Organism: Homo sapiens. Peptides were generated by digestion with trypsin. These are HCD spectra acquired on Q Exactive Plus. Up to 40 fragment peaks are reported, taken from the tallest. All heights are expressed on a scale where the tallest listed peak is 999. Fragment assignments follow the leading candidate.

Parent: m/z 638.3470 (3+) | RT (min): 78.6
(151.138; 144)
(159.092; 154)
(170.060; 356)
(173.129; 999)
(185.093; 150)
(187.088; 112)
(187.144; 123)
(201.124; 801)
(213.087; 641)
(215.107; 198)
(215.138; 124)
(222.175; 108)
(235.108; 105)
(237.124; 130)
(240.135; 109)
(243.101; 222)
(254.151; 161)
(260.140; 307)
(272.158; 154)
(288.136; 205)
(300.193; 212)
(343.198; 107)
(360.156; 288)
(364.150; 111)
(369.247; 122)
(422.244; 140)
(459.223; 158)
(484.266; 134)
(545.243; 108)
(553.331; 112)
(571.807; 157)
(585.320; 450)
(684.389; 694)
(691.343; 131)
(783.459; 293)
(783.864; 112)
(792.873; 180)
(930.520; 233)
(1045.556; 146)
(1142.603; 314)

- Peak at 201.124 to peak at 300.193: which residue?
  Observed 99.069, residue mass 99.068, matched to valine (V).

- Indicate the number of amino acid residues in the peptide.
  A total of 18 residues.

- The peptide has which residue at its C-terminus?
  Lysine (K)

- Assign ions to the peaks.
  y1 151.138
y2 222.175
y3 369.247
y4 484.266
y5 585.320
y6 684.389
y7 783.459
y8 930.520
y9 1045.556
y10 1142.603
y10^2 571.807
b2 201.124
b3 300.193
b6-H2O 553.331
a2 173.129
PD-CO internal 185.093
PD internal 213.087
ASLA internal 343.198
PDF internal 360.156
TDF internal 364.150
PDFV internal 459.223

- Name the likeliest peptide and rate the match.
  SLVASLAEPDFVVTDFAK(+4.03), probability 99%